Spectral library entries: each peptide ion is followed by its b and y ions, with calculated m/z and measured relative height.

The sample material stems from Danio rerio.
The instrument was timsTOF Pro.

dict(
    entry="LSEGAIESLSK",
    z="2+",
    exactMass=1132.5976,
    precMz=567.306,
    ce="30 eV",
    msms=[(434.261, 999, "y4"), (676.388, 639, "y6"), (330.166, 630, "b3"), (458.225, 504, "b5"), (933.489, 504, "y9"), (347.229, 405, "y3"), (387.187, 378, "b4"), (700.351, 351, "b7"), (234.145, 315, "y2"), (787.383, 243, "b8"), (1020.521, 243, "y10"), (563.304, 189, "y5"), (804.446, 189, "y8"), (747.425, 180, "y7"), (987.499, 171, "b10"), (571.309, 108, "b6")]
)

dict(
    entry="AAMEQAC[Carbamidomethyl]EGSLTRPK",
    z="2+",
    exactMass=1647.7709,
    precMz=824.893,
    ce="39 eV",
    msms=[(758.452, 999, "y7"), (887.495, 672, "y8"), (501.314, 547, "y4"), (1118.562, 519, "y10"), (531.223, 461, "b5"), (602.260, 413, "b6"), (1246.621, 336, "y11"), (701.430, 317, "y6"), (1035.387, 288, "b10"), (614.398, 269, "y5"), (1047.525, 259, "y9"), (891.333, 202, "b8"), (1405.620, 202, "b13"), (274.122, 183, "b3"), (400.267, 163, "y3"), (762.291, 115, "b7"), (244.166, 86, "y2"), (403.165, 86, "b4")]
)

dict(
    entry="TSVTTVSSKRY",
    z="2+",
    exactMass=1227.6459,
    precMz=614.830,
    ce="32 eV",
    msms=[(640.341, 999, "y5"), (739.410, 778, "y6"), (941.505, 592, "y8"), (553.309, 564, "y4"), (338.182, 385, "y2"), (490.251, 328, "b5"), (389.203, 293, "b4"), (840.457, 293, "y7"), (288.155, 264, "b3"), (466.277, 228, "y3"), (1040.573, 200, "y9"), (891.478, 150, "b9"), (589.319, 143, "b6"), (1127.605, 86, "y10")]
)

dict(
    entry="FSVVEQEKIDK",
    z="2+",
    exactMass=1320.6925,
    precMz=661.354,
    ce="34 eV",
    msms=[(889.463, 999, "y7"), (760.420, 500, "y6"), (988.531, 500, "y8"), (262.140, 450, "y2"), (562.287, 337, "b5"), (334.176, 281, "b3"), (375.224, 275, "y3"), (632.361, 256, "y5"), (1174.631, 250, "y10"), (1175.594, 244, "b10"), (1087.599, 231, "y9"), (503.319, 225, "y4"), (1060.567, 206, "b9"), (819.388, 150, "b7"), (235.108, 144, "b2"), (433.245, 81, "b4"), (690.346, 69, "b6")]
)

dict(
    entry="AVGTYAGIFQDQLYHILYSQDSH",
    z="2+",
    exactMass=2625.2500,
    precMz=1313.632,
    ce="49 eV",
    msms=[(358.136, 999, "y3"), (620.304, 577, "b7"), (573.226, 511, "y5"), (849.374, 488, "y7"), (962.458, 466, "y8"), (1262.580, 466, "y10"), (736.290, 333, "y6"), (1099.517, 311, "y9"), (880.456, 244, "b9"), (1008.515, 244, "b10"), (492.245, 222, "b5"), (733.388, 222, "b8"), (486.194, 200, "y4")]
)

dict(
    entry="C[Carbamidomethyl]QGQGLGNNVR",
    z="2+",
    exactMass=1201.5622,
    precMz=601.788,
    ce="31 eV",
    msms=[(559.295, 999, "y5"), (914.480, 838, "y9"), (729.400, 733, "y7"), (672.379, 485, "y6"), (346.118, 393, "b3"), (474.177, 329, "b4"), (274.187, 289, "y2"), (502.273, 283, "y4"), (857.459, 231, "y8"), (289.096, 139, "b2"), (1028.458, 110, "b10"), (1042.539, 110, "y10"), (388.230, 104, "y3"), (531.198, 64, "b5")]
)

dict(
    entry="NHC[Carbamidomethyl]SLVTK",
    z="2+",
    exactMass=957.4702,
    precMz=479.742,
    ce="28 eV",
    msms=[(499.172, 999, "b4"), (248.160, 958, "y2"), (707.376, 877, "y6"), (812.372, 836, "b7"), (711.324, 612, "b6"), (844.435, 612, "y7"), (412.140, 449, "b3"), (252.109, 285, "b2"), (460.313, 224, "y4"), (612.256, 224, "b5"), (547.345, 204, "y5")]
)

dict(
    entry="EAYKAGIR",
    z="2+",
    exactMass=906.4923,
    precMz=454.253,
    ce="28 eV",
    msms=[(416.262, 999, "y4"), (345.224, 362, "y3"), (707.420, 266, "y6"), (544.357, 206, "y5"), (288.203, 131, "y2"), (563.282, 93, "b5"), (620.304, 61, "b6"), (364.150, 59, "b3"), (778.457, 50, "y7"), (733.388, 22, "b7"), (492.245, 17, "b4")]
)

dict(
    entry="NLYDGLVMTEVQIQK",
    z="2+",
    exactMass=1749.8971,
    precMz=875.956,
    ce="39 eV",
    msms=[(391.198, 999, "b3"), (845.473, 796, "y7"), (228.134, 767, "b2"), (1360.714, 666, "y12"), (275.171, 652, "y2"), (615.382, 637, "y5"), (976.513, 637, "y8"), (775.398, 594, "b7"), (676.330, 521, "b6"), (1235.598, 478, "b11"), (388.255, 420, "y3"), (744.425, 420, "y6"), (563.246, 362, "b5"), (1245.687, 333, "y11"), (506.225, 304, "b4"), (1075.582, 304, "y9"), (516.314, 217, "y4")]
)

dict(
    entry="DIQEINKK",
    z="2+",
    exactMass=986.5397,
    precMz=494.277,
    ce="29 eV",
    msms=[(631.377, 999, "y5"), (759.436, 672, "y6"), (502.335, 332, "y4"), (357.177, 319, "b3"), (389.251, 181, "y3"), (275.208, 173, "y2"), (486.219, 151, "b4"), (229.118, 138, "b2"), (599.304, 117, "b5"), (872.520, 74, "y7"), (841.441, 24, "b7")]
)

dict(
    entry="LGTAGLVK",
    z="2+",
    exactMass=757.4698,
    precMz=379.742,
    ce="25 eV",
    msms=[(400.219, 999, "b5"), (645.393, 999, "y7"), (487.324, 859, "y5"), (416.287, 629, "y4"), (246.181, 573, "y2"), (359.265, 349, "y3"), (272.160, 230, "b3"), (588.372, 217, "y6"), (343.198, 168, "b4")]
)

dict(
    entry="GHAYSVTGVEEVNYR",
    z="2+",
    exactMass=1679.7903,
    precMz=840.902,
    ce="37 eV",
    msms=[(266.125, 999, "b3"), (615.289, 982, "b6"), (516.220, 849, "b5"), (551.294, 816, "y4"), (680.336, 816, "y5"), (195.088, 782, "b2"), (452.225, 766, "y3"), (716.336, 716, "b7"), (338.182, 699, "y2"), (1066.516, 633, "y9"), (429.188, 500, "b4"), (773.358, 383, "b8"), (1252.617, 383, "y11"), (809.379, 350, "y6"), (1229.580, 333, "b12"), (965.469, 316, "y8"), (908.447, 166, "y7"), (872.426, 150, "b9"), (1165.585, 150, "y10")]
)